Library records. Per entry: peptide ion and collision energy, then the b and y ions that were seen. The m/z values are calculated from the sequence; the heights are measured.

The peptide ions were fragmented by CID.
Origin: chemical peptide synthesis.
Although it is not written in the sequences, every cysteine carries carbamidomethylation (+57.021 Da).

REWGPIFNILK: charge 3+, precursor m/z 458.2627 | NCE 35
143.579 1 b2++
147.113 5 y1+
187.144 2 y3++
244.166 4 y4++
260.197 7 y2+
265.130 5 b4++
286.151 4 b2+
313.656 52 b5++
317.700 24 y5++
370.198 32 b6++
373.281 7 y3+
374.242 3 y6++
443.732 24 b7++
472.230 5 b3+
487.324 14 y4+
500.754 6 b8++
529.252 66 b4+
544.319 2 y9++
557.296 20 b9++
608.840 14 y10++
613.838 28 b10++
626.305 3 b5+
634.392 100 y5+
739.389 12 b6+
747.476 17 y6+
844.529 4 y7+
886.457 1 b7+
901.551 1 y8+

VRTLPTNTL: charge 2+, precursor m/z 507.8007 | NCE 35
233.150 9 y2+
235.658 1 b4++
256.177 3 b2+
284.184 1 b5++
334.708 1 b6++
347.193 2 y3+
357.224 1 b3+
391.730 2 b7++
442.253 100 b8++
448.240 1 y4+
458.267 1 y8++
470.309 55 b4+
545.293 45 y5+
567.361 2 b5+
658.377 1 y6+
668.409 9 b6+
759.425 3 y7+
782.452 19 b7+
883.500 11 b8+
915.526 1 y8+

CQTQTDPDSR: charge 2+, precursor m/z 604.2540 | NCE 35
262.151 51 y2+
289.096 29 b2+
295.132 1 y5++
345.656 8 y6++
377.178 3 y3+
390.144 13 b3+
409.686 8 y7++
474.231 100 y4+
518.203 28 b4+
524.239 2 y9++
589.258 81 y5+
619.250 14 b5+
690.305 46 y6+
734.277 54 b6+
818.364 25 y7+
831.330 4 b7+
919.412 62 y8+
946.357 27 b8+

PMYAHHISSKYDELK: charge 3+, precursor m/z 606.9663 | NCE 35
195.123 1 y3++
229.101 5 b2+
260.197 9 y2+
334.169 1 y5++
369.163 7 b6++
389.239 3 y3+
392.164 2 b3+
398.216 1 y6++
425.705 6 b7++
441.732 1 y7++
463.201 2 b4+
469.221 3 b8++
485.248 3 y8++
504.266 2 y4+
512.737 1 b9++
541.790 3 y9++
576.785 4 b10++
600.260 5 b5+
610.320 1 y10++
658.316 2 b11++
667.330 5 y5+
678.849 12 y11++
714.367 13 y12++
715.830 9 b12++
737.319 6 b6+
780.351 44 b13++
795.899 100 y13++
836.893 12 b14++
850.403 4 b7+
861.419 27 y14++
882.457 3 y7+
937.435 2 b8+
969.489 13 y8+
1024.467 1 b9+
1082.573 4 y9+
1152.562 1 b10+
1219.632 1 y10+

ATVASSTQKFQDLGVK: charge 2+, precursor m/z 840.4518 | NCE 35
246.181 2 y2+
272.160 6 b3+
303.203 18 y3+
343.198 9 b4+
416.287 94 y4+
430.230 6 b5+
511.269 2 b10++
517.262 3 b6+
531.314 24 y5+
575.299 2 b11++
582.325 13 y10++
618.309 4 b7+
625.841 16 y11++
632.812 8 b12++
659.372 24 y6+
669.357 25 y12++
689.354 6 b13++
704.875 37 y13++
717.865 5 b14++
746.368 14 b8+
754.409 54 y14++
767.399 4 b15++
804.933 15 y15++
806.441 85 y7+
874.463 7 b9+
934.536 53 y8+
1021.531 20 b10+
1062.594 26 y9+
1149.590 19 b11+
1163.642 41 y10+
1250.674 41 y11+
1264.617 100 b12+
1337.706 50 y12+
1377.701 16 b13+
1408.743 24 y13+
1434.722 9 b14+
1507.812 4 y14+
1533.791 16 b15+
1608.859 1 y15+

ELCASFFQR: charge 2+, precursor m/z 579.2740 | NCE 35
175.119 9 y1+
243.134 5 b2+
299.161 1 y4++
303.178 23 y2+
342.677 1 y5++
378.195 1 y6++
403.165 10 b3+
450.246 70 y3+
458.211 66 y7++
474.202 5 b4+
561.234 62 b5+
597.314 65 y4+
684.346 100 y5+
708.302 4 b6+
755.383 56 y6+
855.371 3 b7+
915.414 28 y7+
983.429 5 b8+
1028.498 1 y8+

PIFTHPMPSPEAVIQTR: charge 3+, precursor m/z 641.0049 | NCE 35
202.616 1 y3++
211.144 8 b2+
259.158 2 y4++
276.167 5 y2+
344.211 1 y6++
347.190 7 b6++
358.213 4 b3+
404.225 23 y3+
412.710 29 b7++
457.259 87 y8++
459.260 5 b4+
461.236 3 b8++
500.775 2 y9++
504.752 23 b9++
517.309 55 y4+
549.301 65 y10++
553.279 8 b10++
596.319 36 b5+
614.821 8 y11++
616.378 34 y5+
617.800 35 b11++
653.318 39 b12++
663.348 23 y12++
687.415 38 y6+
693.372 8 b6+
702.853 38 b13++
731.877 4 y13++
759.395 10 b14++
782.401 5 y14++
816.457 12 y7+
823.424 8 b15++
824.412 70 b7+
855.935 100 y15++
873.948 3 b16++
912.477 8 y16++
913.510 35 y8+
921.465 2 b8+
1000.542 4 y9+
1008.497 33 b9+
1097.595 30 y10+
1105.550 1 b10+
1234.593 2 b11+
1305.630 2 b12+
1325.688 1 y12+
1404.698 2 b13+
1517.782 1 b14+

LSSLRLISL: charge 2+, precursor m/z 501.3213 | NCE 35
201.123 14 b2+
219.134 55 y2+
279.174 1 b5++
288.155 1 b3+
301.205 1 y5++
332.218 4 y3+
357.747 1 y6++
401.239 4 b4+
401.263 4 y7++
435.774 16 b8++
445.302 6 y4+
557.341 7 b5+
601.403 9 y5+
670.425 12 b6+
714.487 4 y6+
783.509 100 b7+
801.519 31 y7+
870.541 13 b8+
888.551 7 y8+

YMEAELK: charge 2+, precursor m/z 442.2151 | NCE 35
147.113 2 y1+
260.197 10 y2+
295.111 25 b2+
295.163 25 y5++
360.683 1 y6++
389.239 2 y3+
424.154 6 b3+
460.277 12 y4+
495.191 1 b4+
589.319 100 y5+
624.233 6 b5+
720.360 15 y6+
737.317 2 b6+

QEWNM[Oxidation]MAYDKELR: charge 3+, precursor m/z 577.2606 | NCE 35
175.119 3 y1+
209.126 1 y3++
258.108 5 b2+
273.174 15 y4++
288.203 39 y2+
330.687 6 y5++
412.219 18 y6++
417.246 4 y3+
444.188 3 b3+
447.738 18 y7++
513.258 20 y8++
545.341 15 y4+
558.231 5 b4+
586.776 41 y9++
643.797 100 y10++
660.367 4 y5+
705.266 4 b5+
721.789 9 b11++
736.837 88 y11++
778.331 3 b12++
801.358 13 y12++
823.431 3 y6+
836.307 2 b6+
894.468 4 y7+
907.344 1 b7+
1025.508 4 y8+
1070.407 1 b8+
1185.434 1 b9+
1286.587 1 y10+

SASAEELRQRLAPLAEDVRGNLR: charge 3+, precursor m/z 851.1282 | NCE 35
288.203 1 y2+
308.188 1 y5++
317.146 1 b4+
357.722 11 y6++
402.246 1 y3+
415.236 1 y7++
446.188 1 b5+
459.267 4 y4+
515.275 1 y9++
564.791 3 b10++
575.231 2 b6+
615.369 1 y5+
620.344 2 y11++
621.333 2 b11++
655.862 1 y12++
656.852 10 b12++
688.315 2 b7+
705.378 1 b13++
712.404 4 y13++
714.437 31 y6+
761.920 11 b14++
790.455 4 y14++
797.439 61 b15++
829.464 11 y7+
844.416 4 b8+
854.484 1 y15++
861.960 15 b16++
919.474 100 b17++
932.535 1 y16++
958.506 7 y8+
969.008 3 b18++
972.474 2 b9+
989.077 2 y17++
1029.544 12 y9+
1047.059 4 b19++
1053.598 2 y18++
1075.569 1 b20++
1128.576 2 b10+
1132.591 4 b21++
1142.628 8 y10+
1153.638 1 y20++
1189.133 4 b22++
1197.154 1 y21++
1232.673 1 y22++
1239.680 2 y11+
1241.660 1 b11+
1310.718 2 y12+
1312.697 3 b12+
1409.750 1 b13+
1423.802 1 y13+
1579.903 1 y14+
1707.961 1 y15+
1722.913 1 b16+
1837.940 1 b17+
1864.062 1 y16+
1937.009 1 b18+

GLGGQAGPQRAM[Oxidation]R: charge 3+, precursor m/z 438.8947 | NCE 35
171.113 8 b2+
175.119 1 y1+
197.099 1 y3++
228.134 1 b3+
275.150 1 y4++
285.156 1 b4+
322.154 1 y2+
339.179 1 y5++
387.706 2 y6++
393.191 1 y3+
413.214 2 b5+
416.216 8 y7++
451.735 8 y8++
484.251 1 b6+
515.764 3 y9++
541.273 1 b7+
544.275 6 y10++
549.293 1 y4+
570.783 1 b12++
572.786 100 y11++
638.326 1 b8+
677.351 1 y5+
774.404 1 y6+

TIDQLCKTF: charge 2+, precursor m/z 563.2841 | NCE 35
166.086 12 y1+
215.139 13 b2+
267.134 11 y2+
278.133 1 y4++
330.166 5 b3+
395.229 14 y3+
430.221 7 b7++
456.218 8 y7++
458.225 20 b4+
480.745 100 b8++
512.760 4 y8++
555.260 94 y4+
571.309 4 b5+
668.344 12 y5+
731.339 7 b6+
796.402 8 y6+
859.434 18 b7+
911.429 51 y7+
960.482 35 b8+
1024.513 1 y8+

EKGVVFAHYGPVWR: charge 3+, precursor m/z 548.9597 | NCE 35
158.087 1 b3++
175.119 1 y1+
181.103 1 y2++
257.155 1 b5++
258.145 1 b2+
279.163 2 y4++
307.674 1 y5++
315.166 1 b3+
330.689 1 b6++
361.198 1 y2+
389.206 3 y6++
414.235 1 b4+
434.737 3 b8++
457.735 12 y7++
460.267 1 y3+
493.254 17 y8++
513.303 2 b5+
516.269 7 b9++
544.780 1 b10++
557.319 7 y4+
566.788 33 y9++
614.341 19 y5+
616.322 49 y10++
660.372 2 b6+
665.856 5 y11++
694.367 100 y12++
731.409 1 b7+
735.880 1 b13++
758.415 1 y13++
777.404 17 y6+
868.468 1 b8+
914.463 1 y7+
985.500 1 y8+
1088.552 1 b10+
1132.569 1 y9+
1185.605 1 b11+